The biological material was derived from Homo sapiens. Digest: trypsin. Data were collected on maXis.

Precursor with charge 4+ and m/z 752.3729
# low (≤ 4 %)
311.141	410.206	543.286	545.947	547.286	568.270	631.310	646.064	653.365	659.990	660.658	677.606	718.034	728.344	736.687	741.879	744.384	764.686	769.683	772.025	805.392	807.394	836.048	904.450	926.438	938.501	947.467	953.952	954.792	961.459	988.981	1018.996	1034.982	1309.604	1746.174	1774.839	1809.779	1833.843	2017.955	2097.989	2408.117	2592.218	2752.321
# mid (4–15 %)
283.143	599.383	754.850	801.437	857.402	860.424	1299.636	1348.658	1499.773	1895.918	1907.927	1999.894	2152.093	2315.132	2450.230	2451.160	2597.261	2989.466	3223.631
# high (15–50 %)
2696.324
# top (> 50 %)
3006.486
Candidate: FYVFHYLETGNHWNIFHSDPLIEK
ID confidence: 0.99
Alternatives: none
Mods: none
Formula: C145H196N34O37
Monoisotopic mass: 3005.4501 Da
Precursor mass error: +4.1 ppm
Share of listed intensity explained: 32%
Protein match: Complement C5 (C5, P01031)
Residues: 1019-1042
Species: Homo sapiens
Precursor neutral mass: 3005.462 Da
Peak annotations: 2696.324 y22; 2597.261 y21; 599.383 y5; 1907.927 y16; 1348.658 y22^2; 801.437 y7; 754.850 b12^2; 857.402 b6; 283.143 a2; 2450.230 y20; 2408.117 b19; 1018.996 y17^2; 410.206 b3; 545.947 y13^3; 1309.604 b21^2; 311.141 b2; 961.459 b15^2; 543.286 y9^2; 938.501 y8; 1034.982 b16^2